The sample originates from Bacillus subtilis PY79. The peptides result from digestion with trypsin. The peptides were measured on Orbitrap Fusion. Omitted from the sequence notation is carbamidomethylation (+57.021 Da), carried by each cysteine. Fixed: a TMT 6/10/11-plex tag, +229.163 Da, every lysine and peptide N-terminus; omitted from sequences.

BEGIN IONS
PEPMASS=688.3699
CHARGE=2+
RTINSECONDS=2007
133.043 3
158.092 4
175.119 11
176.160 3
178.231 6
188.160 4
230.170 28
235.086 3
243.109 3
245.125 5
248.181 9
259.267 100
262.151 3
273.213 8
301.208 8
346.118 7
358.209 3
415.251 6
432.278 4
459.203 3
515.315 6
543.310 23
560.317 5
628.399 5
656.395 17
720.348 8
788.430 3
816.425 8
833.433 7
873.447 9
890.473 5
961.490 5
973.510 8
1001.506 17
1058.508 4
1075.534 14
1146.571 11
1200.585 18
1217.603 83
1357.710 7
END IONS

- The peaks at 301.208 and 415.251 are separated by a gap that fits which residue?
  The difference is 114.043, which corresponds to asparagine (N), residue mass 114.043.

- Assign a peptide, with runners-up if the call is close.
  ANQLCGQLSR, 99%

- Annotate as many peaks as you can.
  175.12 (y1+); 262.15 (y2+); 560.32 (y5+); 720.35 (y6+); 833.43 (y7+); 961.49 (y8+); 1075.53 (y9+); 301.21 (b1+); 415.25 (b2+); 543.31 (b3+); 656.40 (b4+); 816.43 (b5+); 873.45 (b6+); 1001.51 (b7+); 158.09 (y1-NH3+); 245.13 (y2-NH3+); 358.21 (y3-NH3+); 1058.51 (y9-NH3+); 273.21 (a1+); 515.32 (a3+); 628.40 (a4+); 788.43 (a5+); 973.51 (a7+); 346.12 (internal CGQ); 459.20 (internal QLCG); 133.04 (imm(C(cam))); 230.17 (whole tag)

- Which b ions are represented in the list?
  b1, b2, b3, b4, b5, b6 and b7.

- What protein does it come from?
  SkfA peptide export ATP-binding protein SkfE (skfE, O31427), residues 126 to 135.

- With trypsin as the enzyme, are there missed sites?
  None.

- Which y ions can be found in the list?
  y1, y2, y5, y6, y7, y8 and y9.